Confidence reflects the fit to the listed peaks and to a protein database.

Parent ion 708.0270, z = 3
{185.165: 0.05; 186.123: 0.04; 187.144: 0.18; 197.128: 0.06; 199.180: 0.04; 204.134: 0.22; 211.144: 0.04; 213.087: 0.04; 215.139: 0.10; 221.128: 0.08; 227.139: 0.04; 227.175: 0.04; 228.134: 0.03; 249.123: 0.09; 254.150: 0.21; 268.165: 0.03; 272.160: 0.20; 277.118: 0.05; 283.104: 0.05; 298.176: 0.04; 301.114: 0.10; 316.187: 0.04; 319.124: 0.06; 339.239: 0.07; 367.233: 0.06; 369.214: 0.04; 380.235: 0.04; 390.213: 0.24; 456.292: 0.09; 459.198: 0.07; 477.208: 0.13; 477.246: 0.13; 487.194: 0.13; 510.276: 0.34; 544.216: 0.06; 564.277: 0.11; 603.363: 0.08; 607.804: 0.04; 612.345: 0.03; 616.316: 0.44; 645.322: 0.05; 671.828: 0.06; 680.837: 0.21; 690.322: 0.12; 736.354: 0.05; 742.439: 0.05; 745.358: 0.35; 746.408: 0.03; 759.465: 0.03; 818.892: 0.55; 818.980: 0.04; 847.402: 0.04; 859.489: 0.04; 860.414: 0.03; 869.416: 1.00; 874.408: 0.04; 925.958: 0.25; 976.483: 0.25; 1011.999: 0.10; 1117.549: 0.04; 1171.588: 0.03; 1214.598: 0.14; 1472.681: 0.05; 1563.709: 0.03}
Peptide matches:
* VATLTFEEPDMERFPALR | 99%
Mods: none
Formula: C95H148N24O29S
Bond coverage: 12 of 17
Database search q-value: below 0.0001
Protein: 1-deoxy-D-xylulose 5-phosphate reductoisomerase (dxr, Q8KG43)
Taxon: Chlorobaculum tepidum
Observed mass: 2121.059 Da
Identified fragments:
{185.165: 0.05 <unassigned>; 186.123: 0.04 <unassigned>; 187.144: 0.18 <internal TL-CO>; 197.128: 0.06 <internal TL-H2O>; 199.180: 0.04 <unassigned>; 204.134: 0.22 <unassigned>; 211.144: 0.04 <unassigned>; 213.087: 0.04 <internal PD>; 215.139: 0.10 <internal TL>; 221.128: 0.08 <internal TF-CO>; 227.139: 0.04 <unassigned>; 227.175: 0.04 <unassigned>; 228.134: 0.03 <unassigned>; 249.123: 0.09 <internal TF>; 254.150: 0.21 <b3-H2O>; 268.165: 0.03 <unassigned>; 272.160: 0.20 <b3>; 277.118: 0.05 <internal FE>; 283.104: 0.05 <unassigned>; 298.176: 0.04 <internal TLT-H2O>; 301.114: 0.10 <unassigned>; 316.187: 0.04 <internal TLT>; 319.124: 0.06 <unassigned>; 339.239: 0.07 <unassigned>; 367.233: 0.06 <b4-H2O>; 369.214: 0.04 <unassigned>; 380.235: 0.04 <y6 2+>; 390.213: 0.24 <unassigned>; 456.292: 0.09 <y4>; 459.198: 0.07 <unassigned>; 477.208: 0.13 <unassigned>; 477.246: 0.13 <unassigned>; 487.194: 0.13 <unassigned>; 510.276: 0.34 <y8 2+>; 544.216: 0.06 <unassigned>; 564.277: 0.11 <unassigned>; 603.363: 0.08 <y5>; 607.804: 0.04 <y10-NH3 2+>; 612.345: 0.03 <unassigned>; 616.316: 0.44 <y10 2+>; 645.322: 0.05 <unassigned>; 671.828: 0.06 <y11-H2O 2+>; 680.837: 0.21 <y11 2+>; 690.322: 0.12 <unassigned>; 736.354: 0.05 <y12-H2O 2+>; 742.439: 0.05 <y6-NH3>; 745.358: 0.35 <y12 2+>; 746.408: 0.03 <unassigned>; 759.465: 0.03 <y6>; 818.892: 0.55 <y13 2+>; 818.980: 0.04 <unassigned>; 847.402: 0.04 <unassigned>; 859.489: 0.04 <unassigned>; 860.414: 0.03 <y14-H2O 2+>; 869.416: 1.00 <y14 2+>; 874.408: 0.04 <unassigned>; 925.958: 0.25 <y15 2+>; 976.483: 0.25 <y16 2+>; 1011.999: 0.10 <y17 2+>; 1117.549: 0.04 <y9-NH3>; 1171.588: 0.03 <unassigned>; 1214.598: 0.14 <y10-NH3>; 1472.681: 0.05 <y12-NH3>; 1563.709: 0.03 <unassigned>}

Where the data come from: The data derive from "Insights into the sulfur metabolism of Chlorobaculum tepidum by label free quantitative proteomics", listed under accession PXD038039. Sample: Chlorobaculum tepidum TLS. Recorded for this sample: material: whole cell lysate; time: 40 hours post incubation. Enzyme: trypsin. Tandem mass spectra were obtained by HCD.